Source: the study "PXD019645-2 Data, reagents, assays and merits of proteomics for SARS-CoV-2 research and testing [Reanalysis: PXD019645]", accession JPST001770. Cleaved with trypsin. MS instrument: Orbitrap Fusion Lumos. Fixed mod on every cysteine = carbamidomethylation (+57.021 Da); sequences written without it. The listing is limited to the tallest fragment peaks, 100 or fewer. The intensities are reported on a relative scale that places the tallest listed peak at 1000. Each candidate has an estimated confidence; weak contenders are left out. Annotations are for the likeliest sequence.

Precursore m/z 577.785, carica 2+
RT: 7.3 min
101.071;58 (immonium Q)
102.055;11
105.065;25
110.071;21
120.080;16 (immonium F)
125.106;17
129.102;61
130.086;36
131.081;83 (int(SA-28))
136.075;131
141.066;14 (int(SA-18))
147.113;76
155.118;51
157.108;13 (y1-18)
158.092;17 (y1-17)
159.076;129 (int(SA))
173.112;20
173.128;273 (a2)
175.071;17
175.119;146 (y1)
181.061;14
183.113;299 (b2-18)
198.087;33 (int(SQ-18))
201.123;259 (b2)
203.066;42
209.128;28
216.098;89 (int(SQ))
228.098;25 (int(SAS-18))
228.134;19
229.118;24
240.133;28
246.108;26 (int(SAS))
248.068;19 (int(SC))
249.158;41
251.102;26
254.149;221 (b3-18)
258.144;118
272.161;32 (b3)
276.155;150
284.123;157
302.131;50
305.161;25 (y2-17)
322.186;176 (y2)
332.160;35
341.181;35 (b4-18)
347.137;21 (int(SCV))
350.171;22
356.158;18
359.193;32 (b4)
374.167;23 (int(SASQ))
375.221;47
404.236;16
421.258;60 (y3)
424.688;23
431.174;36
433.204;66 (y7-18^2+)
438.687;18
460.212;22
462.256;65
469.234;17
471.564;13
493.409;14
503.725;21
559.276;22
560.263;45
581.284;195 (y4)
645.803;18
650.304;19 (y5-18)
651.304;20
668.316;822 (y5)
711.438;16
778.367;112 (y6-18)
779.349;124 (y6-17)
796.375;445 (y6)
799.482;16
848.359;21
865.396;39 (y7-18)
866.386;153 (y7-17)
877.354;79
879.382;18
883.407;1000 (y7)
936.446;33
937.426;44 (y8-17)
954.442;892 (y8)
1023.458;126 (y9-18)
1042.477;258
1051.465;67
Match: LSASQSCVFR 99%
Mods: only the fixed ones; Theoretical neutral mass: 1153.5550 Da; Matched intensity: 74%; Bond coverage: 8 of 9; Residues whose order the peaks leave open: L1-S2